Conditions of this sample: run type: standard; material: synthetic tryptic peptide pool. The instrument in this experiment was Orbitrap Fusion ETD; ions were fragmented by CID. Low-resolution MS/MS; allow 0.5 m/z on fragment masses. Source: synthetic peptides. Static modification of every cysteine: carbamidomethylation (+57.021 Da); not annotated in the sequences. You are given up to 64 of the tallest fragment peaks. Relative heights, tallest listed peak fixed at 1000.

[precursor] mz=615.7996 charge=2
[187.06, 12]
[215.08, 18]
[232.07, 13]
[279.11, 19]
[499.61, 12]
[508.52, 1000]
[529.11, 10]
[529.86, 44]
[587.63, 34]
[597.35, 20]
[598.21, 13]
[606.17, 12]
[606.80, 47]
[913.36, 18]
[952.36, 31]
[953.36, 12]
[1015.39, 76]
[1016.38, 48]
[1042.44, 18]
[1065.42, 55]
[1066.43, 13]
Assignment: TSEYKTEIIM(ox)
Posterior probability: 0.85
Mods: oxidation on M10; Formula: C53H87N11O20S; Theoretical neutral mass: 1229.5850 Da; Mass error: -0.3 ppm; Bond coverage: 2 of 9; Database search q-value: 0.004; Observed mass: 1229.585 Da; Peptide ends: one end was not made by the enzyme; Order taken from the database: T1-I8
Peaks accounted for: 279.11 y2, 606.80 parent-H2O^2, 952.36 b8, 953.36 b8 iso1, 1065.42 b9, 1066.43 b9 iso1